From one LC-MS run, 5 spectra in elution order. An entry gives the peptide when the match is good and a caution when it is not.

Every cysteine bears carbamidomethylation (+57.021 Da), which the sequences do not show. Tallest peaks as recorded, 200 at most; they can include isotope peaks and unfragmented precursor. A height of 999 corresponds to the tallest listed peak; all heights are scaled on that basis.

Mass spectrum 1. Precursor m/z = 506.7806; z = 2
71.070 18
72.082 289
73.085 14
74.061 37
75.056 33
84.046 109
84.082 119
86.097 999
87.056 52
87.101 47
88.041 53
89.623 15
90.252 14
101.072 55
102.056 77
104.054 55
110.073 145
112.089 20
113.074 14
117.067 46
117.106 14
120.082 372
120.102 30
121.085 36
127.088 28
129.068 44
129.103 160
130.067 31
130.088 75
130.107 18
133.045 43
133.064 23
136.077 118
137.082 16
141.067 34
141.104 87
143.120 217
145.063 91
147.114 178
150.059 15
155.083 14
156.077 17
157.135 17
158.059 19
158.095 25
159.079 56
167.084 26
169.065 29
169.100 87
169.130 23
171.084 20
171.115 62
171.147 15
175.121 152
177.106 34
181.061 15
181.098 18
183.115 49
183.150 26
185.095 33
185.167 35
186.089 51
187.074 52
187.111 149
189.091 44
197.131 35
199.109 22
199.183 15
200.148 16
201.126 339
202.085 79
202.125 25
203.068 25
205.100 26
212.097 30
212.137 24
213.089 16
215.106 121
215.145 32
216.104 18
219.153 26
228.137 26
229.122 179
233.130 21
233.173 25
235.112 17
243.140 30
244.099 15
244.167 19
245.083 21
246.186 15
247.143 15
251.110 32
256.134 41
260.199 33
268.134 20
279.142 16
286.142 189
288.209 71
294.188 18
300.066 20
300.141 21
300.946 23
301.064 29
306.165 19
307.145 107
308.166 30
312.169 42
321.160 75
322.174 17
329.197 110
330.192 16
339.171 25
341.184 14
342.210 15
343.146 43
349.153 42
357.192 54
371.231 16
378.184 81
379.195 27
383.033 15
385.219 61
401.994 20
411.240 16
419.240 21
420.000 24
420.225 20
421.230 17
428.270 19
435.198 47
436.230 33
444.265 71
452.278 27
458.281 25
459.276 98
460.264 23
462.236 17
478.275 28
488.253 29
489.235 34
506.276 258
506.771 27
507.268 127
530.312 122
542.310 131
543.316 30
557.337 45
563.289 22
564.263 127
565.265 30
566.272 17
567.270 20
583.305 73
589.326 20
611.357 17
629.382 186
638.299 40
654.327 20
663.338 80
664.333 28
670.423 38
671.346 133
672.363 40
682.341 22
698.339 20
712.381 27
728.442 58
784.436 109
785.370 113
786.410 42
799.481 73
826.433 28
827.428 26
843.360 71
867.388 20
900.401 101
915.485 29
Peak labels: 175.121 y1 +R, 329.197 y3 +PG, 428.270 y4 +V, 542.310 y5 +N, 671.346 y6 +E, 784.436 y7 +L, 229.122 b2 +DI, 342.210 b3 +L, 158.095 y1-NH3, 312.169 y3-NH3, 411.240 y4-NH3, 654.327 y6-NH3, 88.041 a1, 201.126 a2, 72.082 imm. V, 84.046 imm. E-H2O, 86.097 imm. L/I, 87.056 imm. N, 102.056 imm. E, 112.089 imm. R-NH3, 73.085 imm. V+i, 87.101 imm. L/I+i, 543.316 y5+i
Sequence: DILENVPGR 0.60 / other 0.40

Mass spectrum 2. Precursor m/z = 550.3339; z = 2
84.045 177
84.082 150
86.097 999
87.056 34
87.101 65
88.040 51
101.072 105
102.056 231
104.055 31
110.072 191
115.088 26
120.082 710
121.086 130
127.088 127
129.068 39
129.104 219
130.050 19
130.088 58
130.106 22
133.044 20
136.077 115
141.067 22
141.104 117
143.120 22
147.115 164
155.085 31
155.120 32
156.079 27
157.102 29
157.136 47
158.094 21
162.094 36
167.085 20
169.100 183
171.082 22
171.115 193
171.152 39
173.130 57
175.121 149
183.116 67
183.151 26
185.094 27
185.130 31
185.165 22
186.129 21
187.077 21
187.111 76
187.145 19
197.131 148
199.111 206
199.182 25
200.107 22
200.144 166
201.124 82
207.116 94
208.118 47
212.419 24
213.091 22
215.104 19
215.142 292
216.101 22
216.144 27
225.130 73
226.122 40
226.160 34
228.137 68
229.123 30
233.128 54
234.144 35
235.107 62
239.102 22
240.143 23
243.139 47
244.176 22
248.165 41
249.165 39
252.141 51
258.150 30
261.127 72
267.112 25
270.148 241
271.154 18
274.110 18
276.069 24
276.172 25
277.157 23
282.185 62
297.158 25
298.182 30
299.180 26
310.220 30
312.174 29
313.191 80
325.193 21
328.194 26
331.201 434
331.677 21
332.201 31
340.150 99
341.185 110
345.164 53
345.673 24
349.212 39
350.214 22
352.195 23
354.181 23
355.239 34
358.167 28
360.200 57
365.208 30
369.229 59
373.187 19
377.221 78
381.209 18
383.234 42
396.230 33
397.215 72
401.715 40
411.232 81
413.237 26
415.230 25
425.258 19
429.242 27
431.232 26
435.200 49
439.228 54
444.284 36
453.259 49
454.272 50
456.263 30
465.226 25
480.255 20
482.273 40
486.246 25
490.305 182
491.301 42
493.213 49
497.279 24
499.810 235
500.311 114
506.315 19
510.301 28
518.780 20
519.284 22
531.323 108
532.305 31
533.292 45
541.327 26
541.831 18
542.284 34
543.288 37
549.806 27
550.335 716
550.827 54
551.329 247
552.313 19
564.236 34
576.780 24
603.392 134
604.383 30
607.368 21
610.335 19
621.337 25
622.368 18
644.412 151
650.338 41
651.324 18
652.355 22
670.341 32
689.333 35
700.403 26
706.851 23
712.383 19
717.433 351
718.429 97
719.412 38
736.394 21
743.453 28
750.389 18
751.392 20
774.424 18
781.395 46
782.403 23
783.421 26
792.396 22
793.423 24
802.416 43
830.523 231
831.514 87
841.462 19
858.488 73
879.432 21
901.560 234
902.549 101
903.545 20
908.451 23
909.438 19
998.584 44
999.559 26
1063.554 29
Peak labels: 147.115 y1 +K, 248.165 y2 +T, 717.433 y6, 830.523 y7 +L, 901.560 y8 +A, 499.810 y9²⁺ +P, 199.111 b2 +TP, 270.148 b3 +A, 383.234 b4 +L, 129.104 y1-H2O, 130.088 y1-NH3, 700.403 y6-NH3, 491.301 y9-NH3²⁺, 252.141 b3-H2O, 171.115 a2, 355.239 a4, 541.327 precursor-H2O²⁺, 550.335 precursor²⁺, 282.185 int PAL, 84.045 imm. E-H2O, 84.082 imm. K-NH3, 86.097 imm. L/I, 102.056 imm. E, 87.101 imm. L/I+i, 130.106 y1-H2O+i, 271.154 b3+i, 500.311 y9²⁺+i, 541.831 precursor-H2O²⁺+i
Sequence: TPALREALTK 0.98
Molecular formula: C48H86N14O15 | Calculated mass: 1098.6397 Da | Mass error: +12.3 ppm | Bonds covered: 6 of 9 | Peptide ends: one end was not made by the enzyme | Order not fixed by the main ion series: R5-L8

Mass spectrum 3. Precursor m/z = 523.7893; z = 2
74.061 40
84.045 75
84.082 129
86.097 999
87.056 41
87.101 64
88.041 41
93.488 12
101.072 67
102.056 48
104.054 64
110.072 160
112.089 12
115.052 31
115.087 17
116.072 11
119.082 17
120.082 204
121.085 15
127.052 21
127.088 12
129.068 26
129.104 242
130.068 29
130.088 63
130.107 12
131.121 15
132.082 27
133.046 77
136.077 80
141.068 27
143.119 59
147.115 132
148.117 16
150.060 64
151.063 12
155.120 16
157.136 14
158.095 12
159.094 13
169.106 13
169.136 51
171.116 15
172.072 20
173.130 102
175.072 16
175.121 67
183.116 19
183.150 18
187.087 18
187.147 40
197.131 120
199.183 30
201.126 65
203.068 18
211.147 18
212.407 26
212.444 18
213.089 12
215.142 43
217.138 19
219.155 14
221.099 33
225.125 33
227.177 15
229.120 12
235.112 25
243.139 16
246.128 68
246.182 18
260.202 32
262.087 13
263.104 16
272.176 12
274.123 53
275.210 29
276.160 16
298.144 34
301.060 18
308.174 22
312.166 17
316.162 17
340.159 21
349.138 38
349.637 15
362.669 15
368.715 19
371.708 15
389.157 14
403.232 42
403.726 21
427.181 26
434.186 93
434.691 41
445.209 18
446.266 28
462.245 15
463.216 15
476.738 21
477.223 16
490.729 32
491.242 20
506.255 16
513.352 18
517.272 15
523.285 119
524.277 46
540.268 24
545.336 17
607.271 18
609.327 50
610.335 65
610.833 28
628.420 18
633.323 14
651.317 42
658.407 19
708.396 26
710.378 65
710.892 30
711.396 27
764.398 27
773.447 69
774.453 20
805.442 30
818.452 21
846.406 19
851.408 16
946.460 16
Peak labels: 147.115 y1 +K, 276.160 y2 +E, 446.266 y4 +GL, 545.336 y5 +V, 773.447 y7 +DL, 274.123 b2 +SW, 389.157 b3 +D, 129.104 y1-H2O, 130.088 y1-NH3, 246.128 a2, 84.045 imm. E-H2O, 84.082 imm. K-NH3, 86.097 imm. L/I, 88.041 imm. D, 102.056 imm. E, 159.094 imm. W, 87.101 imm. L/I+i, 130.107 y1-H2O+i, 148.117 y1+i, 774.453 y7+i
Sequence: SWDLVGLEK 0.75 / other 0.25

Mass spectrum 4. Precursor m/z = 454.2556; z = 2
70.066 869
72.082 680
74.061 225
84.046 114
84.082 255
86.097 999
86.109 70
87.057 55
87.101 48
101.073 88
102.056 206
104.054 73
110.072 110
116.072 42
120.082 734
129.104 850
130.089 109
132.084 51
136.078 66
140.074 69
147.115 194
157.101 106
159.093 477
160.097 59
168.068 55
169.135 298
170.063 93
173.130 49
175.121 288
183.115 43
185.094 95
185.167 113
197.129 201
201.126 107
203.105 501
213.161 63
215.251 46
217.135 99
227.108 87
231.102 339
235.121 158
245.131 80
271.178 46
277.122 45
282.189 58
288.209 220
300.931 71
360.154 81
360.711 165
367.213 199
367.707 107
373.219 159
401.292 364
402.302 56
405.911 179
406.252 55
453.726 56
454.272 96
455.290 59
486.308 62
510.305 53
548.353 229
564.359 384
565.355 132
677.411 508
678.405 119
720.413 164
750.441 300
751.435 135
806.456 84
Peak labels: 175.121 y1 +R, 288.209 y2 +I, 401.292 y3 +I, 677.411 y5 +EF, 806.456 y6 +E, 231.102 b2 +TE, 271.178 y2-NH3, 74.061 a1, 203.105 a2, 84.046 imm. E-H2O, 86.097 imm. L/I, 102.056 imm. E, 120.082 imm. F, 87.101 imm. L/I+i
Sequence: TEEFIIR 0.99
Molecular formula: C41H66N10O13 | Calculated mass: 906.4811 Da | Mass error: +17.1 ppm | Bonds covered: 5 of 6 | Species: Homo sapiens | Peptide ends: one end was not made by the enzyme | Order not fixed by the main ion series: E3-F4

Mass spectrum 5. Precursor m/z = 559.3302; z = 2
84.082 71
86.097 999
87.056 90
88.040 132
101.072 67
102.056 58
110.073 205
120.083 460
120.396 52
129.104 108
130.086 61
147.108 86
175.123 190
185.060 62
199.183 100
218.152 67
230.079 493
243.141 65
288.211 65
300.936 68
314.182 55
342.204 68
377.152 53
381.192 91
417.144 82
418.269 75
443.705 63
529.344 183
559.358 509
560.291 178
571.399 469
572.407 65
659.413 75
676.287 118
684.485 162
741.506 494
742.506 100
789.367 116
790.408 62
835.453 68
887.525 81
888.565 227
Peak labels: 175.123 y1 +R, 571.399 y5, 684.485 y6 +L, 741.506 y7 +G, 230.079 b2 +DN, 377.152 b3 +F, 417.144 b4-NH3, 88.040 a1, 86.097 imm. L/I, 87.056 imm. N, 120.083 imm. F, 572.407 y5+i, 742.506 y7+i
Sequence: DNFGLGLLLR 0.90
Molecular formula: C51H84N14O14 | Calculated mass: 1116.6291 Da | Mass error: +14.9 ppm | Bonds covered: 5 of 9 | Species: Homo sapiens | Peptide ends: one end was not made by the enzyme | Order not fixed by the main ion series: D1-N2, G6-L9

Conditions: Source organism: Homo sapiens. Protease used: trypsin. Mass spectrometer Q Exactive, fragmentation HCD.